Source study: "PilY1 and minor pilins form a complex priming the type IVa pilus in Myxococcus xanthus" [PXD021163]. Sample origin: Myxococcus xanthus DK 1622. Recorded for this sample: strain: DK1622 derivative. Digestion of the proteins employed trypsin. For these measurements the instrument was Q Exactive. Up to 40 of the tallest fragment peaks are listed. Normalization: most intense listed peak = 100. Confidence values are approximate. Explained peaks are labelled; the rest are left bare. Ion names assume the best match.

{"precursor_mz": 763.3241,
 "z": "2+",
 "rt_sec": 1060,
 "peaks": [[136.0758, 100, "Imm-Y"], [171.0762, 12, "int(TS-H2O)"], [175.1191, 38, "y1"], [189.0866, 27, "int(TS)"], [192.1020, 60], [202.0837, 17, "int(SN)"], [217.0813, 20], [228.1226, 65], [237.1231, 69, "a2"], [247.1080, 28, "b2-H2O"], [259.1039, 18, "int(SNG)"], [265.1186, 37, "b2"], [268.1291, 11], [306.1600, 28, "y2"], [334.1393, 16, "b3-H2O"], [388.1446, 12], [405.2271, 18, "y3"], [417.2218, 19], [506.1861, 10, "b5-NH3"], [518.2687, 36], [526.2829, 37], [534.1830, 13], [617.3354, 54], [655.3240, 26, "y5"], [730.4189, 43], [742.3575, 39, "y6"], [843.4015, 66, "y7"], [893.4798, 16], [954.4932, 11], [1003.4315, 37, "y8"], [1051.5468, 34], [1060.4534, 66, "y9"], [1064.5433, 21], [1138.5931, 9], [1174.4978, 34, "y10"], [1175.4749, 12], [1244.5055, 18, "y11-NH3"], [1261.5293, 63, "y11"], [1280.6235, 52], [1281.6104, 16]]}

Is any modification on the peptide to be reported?
Modified: yes (carbamidomethylation on C6).

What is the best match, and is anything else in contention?
YTSNGC[+57.0215]TSSYVMR - near certain

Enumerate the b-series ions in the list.
b2.

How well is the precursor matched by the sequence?
Theoretical m/z = 763.3241, thus error = 0.0 ppm.

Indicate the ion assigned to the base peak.
mz=136.0758; ion=Imm-Y; description=the immonium ion of tyrosine

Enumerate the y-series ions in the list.
y1, y2, y3, y5, y6, y7, y8, y9, y10 and y11.